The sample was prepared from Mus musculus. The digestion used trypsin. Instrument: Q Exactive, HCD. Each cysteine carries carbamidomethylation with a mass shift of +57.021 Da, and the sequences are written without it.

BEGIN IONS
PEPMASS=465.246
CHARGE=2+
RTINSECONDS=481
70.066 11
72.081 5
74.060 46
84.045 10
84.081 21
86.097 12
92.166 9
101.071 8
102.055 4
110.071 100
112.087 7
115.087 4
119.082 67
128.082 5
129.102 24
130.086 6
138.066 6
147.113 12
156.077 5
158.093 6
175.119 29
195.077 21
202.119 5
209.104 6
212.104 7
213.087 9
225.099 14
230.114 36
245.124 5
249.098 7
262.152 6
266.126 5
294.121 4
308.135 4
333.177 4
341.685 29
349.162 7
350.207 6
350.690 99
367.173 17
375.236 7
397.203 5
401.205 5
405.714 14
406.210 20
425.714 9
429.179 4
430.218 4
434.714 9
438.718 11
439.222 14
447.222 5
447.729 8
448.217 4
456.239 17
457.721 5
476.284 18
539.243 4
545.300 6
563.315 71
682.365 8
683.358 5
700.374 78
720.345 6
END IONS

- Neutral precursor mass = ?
  That works out to 928.477 Da: (m/z − 1.00728) × 2.

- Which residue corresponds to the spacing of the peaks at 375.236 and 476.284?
  Observed 101.048, residue mass 101.048, matched to threonine (T).

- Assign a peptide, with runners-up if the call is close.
  1. TQHSTLSR | very high, 99%

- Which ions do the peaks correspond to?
  74.060: a1 | 84.045: immonium Q-NH3 | 86.097: immonium L/I | 101.071: immonium Q | 110.071: immonium H | 112.087: immonium R-NH3 | 158.093: y1-NH3 | 175.119: y1 | 202.119: a2 | 212.104: b2-H2O | 213.087: b2-NH3 | 225.099: int HS | 230.114: b2 | 245.124: y2-NH3 | 262.152: y2 | 266.126: int QH | 341.685: y6-H2O²⁺ | 349.162: b3-H2O | 350.690: y6²⁺ | 367.173: b3 | 375.236: y3 | 405.714: y7-H2O²⁺ | 406.210: y7-NH3²⁺ | 456.239: precursor-H2O²⁺ | 476.284: y4 | 545.300: y5-H2O | 563.315: y5 | 682.365: y6-H2O | 700.374: y6

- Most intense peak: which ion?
  m/z 110.071 corresponds to immonium H, i.e. the immonium ion of histidine.

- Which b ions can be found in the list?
  b2 and b3.